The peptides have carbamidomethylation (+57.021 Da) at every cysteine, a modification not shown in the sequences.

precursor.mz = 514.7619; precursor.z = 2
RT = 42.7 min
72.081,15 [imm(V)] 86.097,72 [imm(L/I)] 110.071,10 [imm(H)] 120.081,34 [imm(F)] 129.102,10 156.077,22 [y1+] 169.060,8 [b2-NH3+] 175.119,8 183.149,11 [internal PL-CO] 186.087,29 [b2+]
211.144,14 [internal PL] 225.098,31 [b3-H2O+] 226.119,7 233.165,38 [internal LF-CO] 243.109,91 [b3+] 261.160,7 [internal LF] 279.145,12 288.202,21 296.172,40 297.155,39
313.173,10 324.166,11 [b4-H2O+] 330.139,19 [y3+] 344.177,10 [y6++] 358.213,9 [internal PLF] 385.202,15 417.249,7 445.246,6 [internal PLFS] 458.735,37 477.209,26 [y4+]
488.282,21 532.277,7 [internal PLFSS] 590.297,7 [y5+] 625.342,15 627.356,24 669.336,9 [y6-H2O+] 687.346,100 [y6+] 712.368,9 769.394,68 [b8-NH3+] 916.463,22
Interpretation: ANGVPLFSSH [0.99]
Mass error: +0.5 ppm
Taxon: Sordaria macrospora
Peptide ends: one end was not made by the enzyme

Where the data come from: Taxon: Sordaria macrospora. Recorded for this sample: strain: R19027 (wild type); genotype: wild type; genome: PRJNA391581; material: mycelium; time: 7 days; medium: BMM liquid medium; method: trypsin digestion, pH 8. Digestion enzyme: trypsin.